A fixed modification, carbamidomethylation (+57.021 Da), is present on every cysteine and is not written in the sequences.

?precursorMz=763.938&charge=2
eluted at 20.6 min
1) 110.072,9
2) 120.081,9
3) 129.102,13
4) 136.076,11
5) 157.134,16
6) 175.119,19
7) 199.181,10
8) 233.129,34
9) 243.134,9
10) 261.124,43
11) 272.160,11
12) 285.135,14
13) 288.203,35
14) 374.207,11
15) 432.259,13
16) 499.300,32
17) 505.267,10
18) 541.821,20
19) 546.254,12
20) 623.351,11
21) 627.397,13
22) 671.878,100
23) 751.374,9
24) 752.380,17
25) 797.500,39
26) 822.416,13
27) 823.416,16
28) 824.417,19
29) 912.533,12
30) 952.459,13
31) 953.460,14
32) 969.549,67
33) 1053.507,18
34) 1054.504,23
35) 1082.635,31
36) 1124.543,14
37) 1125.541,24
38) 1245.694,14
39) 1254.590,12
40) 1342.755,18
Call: ALPYIGDGLKPVQR
Reliability: very high
Modified residues: none | Molecular formula: C70H115N19O19 | Bonds covered: 9 of 13 | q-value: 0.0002 | Organism: Vibrio cholerae | Precursor neutral mass: 1525.861 Da
Peak annotations: y12(2+) = 671.878, y9 = 969.549, PY internal = 261.124, y7 = 797.500, PY-CO internal = 233.129, y4 = 499.300, y10 = 1082.635, y10(2+) = 541.821, y1 = 175.119, y12 = 1342.755, a2 = 157.134, y11 = 1245.694, y5 = 627.397, PYIGD internal = 546.254, y8 = 912.533, LPY internal = 374.207, y11(2+) = 623.351, immonium Y = 136.076
Likely co-fragmented peptide: SALEATEAGFDVGTR (2+, m/z 762.37): b3 = 272.160, y4 = 432.259, y7 = 751.374, y8 = 822.416

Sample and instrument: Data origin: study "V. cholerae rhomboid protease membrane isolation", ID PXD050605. The sample was obtained from Vibrio cholerae O1 biovar El Tor str. N16961. Sample details: strain: N16961; material: membrane fraction; fraction: gel band 10. Proteolytic enzyme: trypsin. Note that the instrument was Orbitrap Fusion Lumos.